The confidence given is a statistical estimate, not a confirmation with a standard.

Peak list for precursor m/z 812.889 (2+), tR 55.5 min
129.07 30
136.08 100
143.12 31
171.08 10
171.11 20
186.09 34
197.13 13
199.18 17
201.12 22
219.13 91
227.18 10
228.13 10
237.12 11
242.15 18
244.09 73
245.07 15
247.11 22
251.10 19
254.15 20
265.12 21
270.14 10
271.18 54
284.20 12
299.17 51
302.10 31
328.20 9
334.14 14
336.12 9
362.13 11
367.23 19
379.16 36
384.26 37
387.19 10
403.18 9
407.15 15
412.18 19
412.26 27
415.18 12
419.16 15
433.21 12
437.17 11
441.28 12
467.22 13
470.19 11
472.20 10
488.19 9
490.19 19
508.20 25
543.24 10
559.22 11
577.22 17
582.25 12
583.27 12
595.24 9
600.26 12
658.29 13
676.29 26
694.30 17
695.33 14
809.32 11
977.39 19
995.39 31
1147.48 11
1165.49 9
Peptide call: AGDYTSVDEGIGAGLLS
Assignment confidence: 99%
PTMs: none; Molecular formula: C69H109N17O28; Calculated monoisotopic mass: 1623.7628 Da; Share of listed intensity explained: 57%; Cleavages seen: 10 of 16; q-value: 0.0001; From protein: Class I hydrophobin C (rodC, Q4WBR8); Residues: 67-83; Observed mass: 1623.763 Da; Cleavage: one end was not made by the enzyme; Order not fixed by the main ion series: A1-G2, E9-G10, I11-G12, A13-L15, L16-S17
Peak labels:
ion	m/z
b2	129.07
Imm-Y	136.08
internal-GAG	186.09
y2-H2O	201.12
y2	219.13
internal-GIG	228.13
internal-IGA	242.15
b3	244.09
internal-GLL	284.20
internal-GIGA	299.17
internal-DEG	302.10
internal-GDY	336.12
a4	379.16
internal-TSVD	403.18
b4	407.15
internal-DEGI	415.18
internal-GDYT	437.17
b5-H2O	490.19
b5	508.20
b6-H2O	577.22
b6	595.24
b7-H2O	676.29
b7	694.30
b8	809.32
b10-H2O	977.39
b10	995.39
b12-H2O	1147.48
b12	1165.49

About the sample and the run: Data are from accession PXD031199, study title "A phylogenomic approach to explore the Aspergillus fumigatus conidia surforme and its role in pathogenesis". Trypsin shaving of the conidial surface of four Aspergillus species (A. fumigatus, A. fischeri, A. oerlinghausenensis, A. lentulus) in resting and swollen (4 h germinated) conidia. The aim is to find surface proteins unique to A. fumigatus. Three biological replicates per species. Conditions of this sample: material: conidial surface peptides (trypsin shaving); medium: potato dextrose agar. The digest was prepared with trypsin. Instrument: Q Exactive HF.